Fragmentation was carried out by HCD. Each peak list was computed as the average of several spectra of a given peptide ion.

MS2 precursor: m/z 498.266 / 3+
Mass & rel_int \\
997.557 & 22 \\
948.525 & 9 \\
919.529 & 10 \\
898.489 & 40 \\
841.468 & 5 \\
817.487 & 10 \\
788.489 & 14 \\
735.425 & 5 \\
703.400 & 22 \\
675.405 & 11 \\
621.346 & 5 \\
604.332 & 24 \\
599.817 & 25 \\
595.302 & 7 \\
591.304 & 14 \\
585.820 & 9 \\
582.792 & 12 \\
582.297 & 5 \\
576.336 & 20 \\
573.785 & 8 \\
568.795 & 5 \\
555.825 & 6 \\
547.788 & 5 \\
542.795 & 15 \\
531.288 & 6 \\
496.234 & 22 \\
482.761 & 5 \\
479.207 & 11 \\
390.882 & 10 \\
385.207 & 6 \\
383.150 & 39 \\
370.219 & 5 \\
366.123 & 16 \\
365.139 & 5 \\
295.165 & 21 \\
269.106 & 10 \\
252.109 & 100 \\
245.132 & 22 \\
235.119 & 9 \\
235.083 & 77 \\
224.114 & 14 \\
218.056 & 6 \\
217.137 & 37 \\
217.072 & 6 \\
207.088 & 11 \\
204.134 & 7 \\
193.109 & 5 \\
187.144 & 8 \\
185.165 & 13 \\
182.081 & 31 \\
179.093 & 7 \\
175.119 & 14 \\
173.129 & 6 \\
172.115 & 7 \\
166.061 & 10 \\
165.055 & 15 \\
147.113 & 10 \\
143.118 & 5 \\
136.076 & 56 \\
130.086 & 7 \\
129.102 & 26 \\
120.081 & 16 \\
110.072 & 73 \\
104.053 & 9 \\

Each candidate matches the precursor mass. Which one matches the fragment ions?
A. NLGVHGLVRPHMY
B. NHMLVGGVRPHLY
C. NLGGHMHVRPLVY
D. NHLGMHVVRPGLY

B, peptide NHMLVGGVRPHLY. How many b and y ions match? 1 for A, 14 for B, 1 for C and 5 for D.

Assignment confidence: 0.99
Peak assignments: 252.109 [b(2)] | 235.083 [b(2)-NH3] | 110.072 [immonium H] | 136.076 [immonium Y] | 898.489 [y(8)] | 383.150 [b(3)] | 217.137 [int(ML-CO)] | 182.081 [y(1)] | 599.817 [b(11) 2+] | 496.234 [b(4)] | 245.132 [int(ML)] | 997.557 [y(9)] | 295.165 [y(2)] | 366.123 [b(3)-NH3] | 224.114 [a(2)] | 591.304 [b(11)-NH3 2+] | 479.207 [b(4)-NH3] | 269.106 [int(HM)] | 104.053 [immonium M] | 235.119 [int(PH)] | 595.302 [b(5)] | 531.288 [b(10) 2+] | 555.825 [y(10) 2+] | 621.346 [y(11) 2+] | 841.468 [y(7)] | 365.139 [b(3)-H2O] | 482.761 [b(9) 2+] | 370.219 [int(GGVR)]